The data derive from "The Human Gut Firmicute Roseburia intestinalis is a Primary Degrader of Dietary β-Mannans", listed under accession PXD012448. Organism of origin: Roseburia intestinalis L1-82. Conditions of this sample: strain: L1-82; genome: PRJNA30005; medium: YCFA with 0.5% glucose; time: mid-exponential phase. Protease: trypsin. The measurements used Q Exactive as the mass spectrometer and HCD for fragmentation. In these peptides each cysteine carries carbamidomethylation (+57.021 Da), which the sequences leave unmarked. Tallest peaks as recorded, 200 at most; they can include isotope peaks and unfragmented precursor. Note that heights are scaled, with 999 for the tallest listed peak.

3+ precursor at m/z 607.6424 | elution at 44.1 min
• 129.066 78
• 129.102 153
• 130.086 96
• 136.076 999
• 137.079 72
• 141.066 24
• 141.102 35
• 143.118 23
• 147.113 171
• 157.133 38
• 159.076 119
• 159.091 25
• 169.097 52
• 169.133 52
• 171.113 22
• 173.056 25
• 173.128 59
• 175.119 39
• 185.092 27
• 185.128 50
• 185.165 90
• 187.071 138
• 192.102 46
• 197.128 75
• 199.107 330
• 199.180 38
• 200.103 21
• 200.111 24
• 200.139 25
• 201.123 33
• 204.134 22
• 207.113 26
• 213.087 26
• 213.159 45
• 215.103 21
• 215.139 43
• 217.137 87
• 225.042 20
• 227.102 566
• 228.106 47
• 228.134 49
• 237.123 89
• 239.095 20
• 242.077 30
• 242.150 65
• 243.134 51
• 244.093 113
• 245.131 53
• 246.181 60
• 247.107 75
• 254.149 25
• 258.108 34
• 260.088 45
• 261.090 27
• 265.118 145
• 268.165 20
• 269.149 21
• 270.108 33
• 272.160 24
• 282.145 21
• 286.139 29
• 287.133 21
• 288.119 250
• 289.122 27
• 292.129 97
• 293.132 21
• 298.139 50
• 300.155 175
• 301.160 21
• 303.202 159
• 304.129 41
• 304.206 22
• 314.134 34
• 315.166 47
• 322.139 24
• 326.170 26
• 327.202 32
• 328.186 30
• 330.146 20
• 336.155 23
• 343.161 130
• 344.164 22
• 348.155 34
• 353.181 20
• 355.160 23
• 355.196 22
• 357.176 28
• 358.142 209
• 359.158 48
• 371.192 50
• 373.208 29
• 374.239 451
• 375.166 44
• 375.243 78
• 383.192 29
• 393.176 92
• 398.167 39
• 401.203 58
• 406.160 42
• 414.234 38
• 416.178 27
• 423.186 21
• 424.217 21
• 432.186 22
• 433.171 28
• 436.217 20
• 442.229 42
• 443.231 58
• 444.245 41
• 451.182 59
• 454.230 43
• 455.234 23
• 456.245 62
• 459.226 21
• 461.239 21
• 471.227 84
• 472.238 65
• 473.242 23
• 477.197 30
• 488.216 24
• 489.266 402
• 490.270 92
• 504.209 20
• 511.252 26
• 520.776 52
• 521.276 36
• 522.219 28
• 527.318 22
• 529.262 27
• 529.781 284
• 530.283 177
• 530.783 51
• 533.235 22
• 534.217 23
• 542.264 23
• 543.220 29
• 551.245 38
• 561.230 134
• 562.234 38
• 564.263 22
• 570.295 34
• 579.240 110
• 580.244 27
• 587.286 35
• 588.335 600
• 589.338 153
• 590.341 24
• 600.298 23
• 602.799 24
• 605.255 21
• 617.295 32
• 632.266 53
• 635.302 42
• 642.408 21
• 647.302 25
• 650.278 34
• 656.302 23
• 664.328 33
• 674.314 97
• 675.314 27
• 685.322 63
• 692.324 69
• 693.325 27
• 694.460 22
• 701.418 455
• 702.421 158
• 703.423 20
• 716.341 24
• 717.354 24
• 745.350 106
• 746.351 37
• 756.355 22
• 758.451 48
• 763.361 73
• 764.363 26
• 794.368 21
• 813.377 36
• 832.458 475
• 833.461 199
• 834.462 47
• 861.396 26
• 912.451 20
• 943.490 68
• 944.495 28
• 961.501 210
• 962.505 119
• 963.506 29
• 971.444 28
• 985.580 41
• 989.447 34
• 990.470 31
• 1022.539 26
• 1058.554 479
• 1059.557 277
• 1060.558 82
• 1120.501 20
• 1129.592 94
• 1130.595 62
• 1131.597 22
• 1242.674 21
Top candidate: GAYTGEIAPEMLVDAGVK 99%
Theoretical neutral mass: 1819.9026 Da
Precursor mass error: +1.5 ppm
Share of listed intensity explained: 81%
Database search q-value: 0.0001
Protein: Triosephosphate isomerase (tpiA, C7GDN1)
Observed mass: 1819.905 Da
Order not fixed by the main ion series: G1-A2, G5-E6
Peak annotations: 129.066 (b2), 129.102 (y1-H2O), 130.086 (y1-NH3), 136.076 (imm. Y), 137.079 (imm. Y M+1), 141.066 (TG-H2O internal), 141.102 (AP-CO internal), 147.113 (y1), 157.133 (IA-CO internal), 159.076 (TG internal), 169.097 (AP internal), 185.128 (IA internal), 185.165 (LV-CO internal), 187.071 (GE internal), 199.107 (PE-CO internal), 200.111 (PE-CO internal M+1), 213.159 (LV internal), 215.103 (VD internal), 215.139 (EI-CO internal), 217.137 (ML-CO internal), 227.102 (PE internal), 228.106 (PE internal M+1), 228.134 (AGV internal), 237.123 (YT-CO internal), 243.134 (EI internal), 244.093 (DAG internal), 245.131 (ML internal), 246.181 (y2), 247.107 (YT-H2O internal), 261.090 (EM internal), 265.118 (YT internal), 270.108 (TGE-H2O internal), 282.145 (GEI-H2O internal), 286.139 (VDA internal), 288.119 (TGE internal), 289.122 (TGE internal M+1), 292.129 (b3), 293.132 (b3 M+1), 298.139 (APE internal), 300.155 (GEI internal), 301.160 (GEI internal M+1), 303.202 (y3), 304.129 (YTG-H2O internal), 304.206 (y3 M+1), 322.139 (YTG internal), 328.186 (LVD internal), 336.155 (AYT internal), 343.161 (VDAG internal), 344.164 (VDAG internal M+1), 358.142 (PEM internal), 371.192 (GEIA internal), 374.239 (y4), 375.166 (b4-H2O), 375.243 (y4 M+1), 393.176 (b4), 401.203 (TGEI internal), 432.186 (b5-H2O), 451.182 (YTGE internal), 459.226 (MLVD internal), 471.227 (PEML internal), 472.238 (y5-NH3), 473.242 (EMLV internal), 489.266 (y5), 490.270 (y5 M+1), 520.776 (y10-H2O^2), 521.276 (y10-H2O^2 M+1), 529.781 (y10^2), 530.283 (y10^2 M+1), 530.783 (y10^2 M+2), 551.245 (a6), 561.230 (b6-H2O), 562.234 (b6-H2O M+1), 570.295 (PEMLV internal), 579.240 (b6), 580.244 (b6 M+1), 588.335 (y6), 589.338 (y6 M+1), 590.341 (y6 M+2), 664.328 (a7), 674.314 (b7-H2O), 675.314 (b7-H2O M+1), 685.322 (PEMLVD internal), 692.324 (b7), 693.325 (b7 M+1), 701.418 (y7), 702.421 (y7 M+1), 703.423 (y7 M+2), 745.350 (b8-H2O), 746.351 (b8-H2O M+1), 763.361 (b8), 764.363 (b8 M+1), 832.458 (y8), 833.461 (y8 M+1), 834.462 (y8 M+2), 943.490 (y9-H2O), 944.495 (y9-H2O M+1), 961.501 (y9), 962.505 (y9 M+1), 963.506 (y9 M+2), 971.444 (b10-H2O), 1058.554 (y10), 1059.557 (y10 M+1), 1060.558 (y10 M+2), 1120.501 (b11), 1129.592 (y11), 1130.595 (y11 M+1), 1131.597 (y11 M+2), 1242.674 (y12)